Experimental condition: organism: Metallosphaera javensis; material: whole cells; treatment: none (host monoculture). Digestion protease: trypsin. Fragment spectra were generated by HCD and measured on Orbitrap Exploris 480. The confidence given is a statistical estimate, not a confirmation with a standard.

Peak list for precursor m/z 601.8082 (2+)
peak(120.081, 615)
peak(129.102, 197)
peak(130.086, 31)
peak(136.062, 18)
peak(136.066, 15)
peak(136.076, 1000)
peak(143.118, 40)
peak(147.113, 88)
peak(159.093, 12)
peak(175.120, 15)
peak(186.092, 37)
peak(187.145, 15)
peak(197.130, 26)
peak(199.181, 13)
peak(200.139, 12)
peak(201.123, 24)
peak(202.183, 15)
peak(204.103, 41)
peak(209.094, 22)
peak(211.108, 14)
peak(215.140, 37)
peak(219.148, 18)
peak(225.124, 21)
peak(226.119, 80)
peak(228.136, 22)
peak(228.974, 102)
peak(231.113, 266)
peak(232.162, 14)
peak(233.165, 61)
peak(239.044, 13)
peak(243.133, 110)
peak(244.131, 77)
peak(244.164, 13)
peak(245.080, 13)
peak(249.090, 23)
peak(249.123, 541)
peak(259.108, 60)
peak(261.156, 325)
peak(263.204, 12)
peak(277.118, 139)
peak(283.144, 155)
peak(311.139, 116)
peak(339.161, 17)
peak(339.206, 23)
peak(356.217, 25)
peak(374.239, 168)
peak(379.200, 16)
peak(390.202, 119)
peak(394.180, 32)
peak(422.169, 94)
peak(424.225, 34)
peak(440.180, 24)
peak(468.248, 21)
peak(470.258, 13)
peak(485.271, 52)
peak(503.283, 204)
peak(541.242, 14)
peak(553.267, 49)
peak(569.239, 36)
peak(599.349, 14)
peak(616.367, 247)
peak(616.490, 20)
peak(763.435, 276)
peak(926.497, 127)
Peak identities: 147.113 -> y1, 261.156 -> y2, 374.239 -> y3, 503.283 -> y4, 616.367 -> y5, 763.435 -> y6, 926.497 -> y7, 277.118 -> b2, 440.180 -> b3, 129.102 -> y1-H2O, 130.086 -> y1-NH3, 244.131 -> y2-NH3, 485.271 -> y4-H2O, 259.108 -> b2-H2O, 422.169 -> b3-H2O, 569.239 -> b4-H2O, 249.123 -> a2, 200.139 -> internal LN-CO, 215.140 -> internal LE-CO, 225.124 -> internal LE-H2O, 228.136 -> internal LN, 243.133 -> internal LE, 283.144 -> internal FY-CO, 311.139 -> internal FY, 356.217 -> internal LEL, 390.202 -> internal FLE, 424.225 -> internal YFL, 470.258 -> internal LELN, 553.267 -> internal YFLE, 120.081 -> immonium F, 136.076 -> immonium Y
Possible identities:
#1 EFYFLELNK	90%
#2 EFYFLEINK	10%
Leucine and isoleucine cannot be told apart here.
Elemental formula: C59H83N11O16; Calculated monoisotopic mass: 1201.6019 Da; Precursor mass error: -0.1 ppm; Share of listed intensity explained: 82%; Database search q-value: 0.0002; Order not shown by the fragments: E1-F2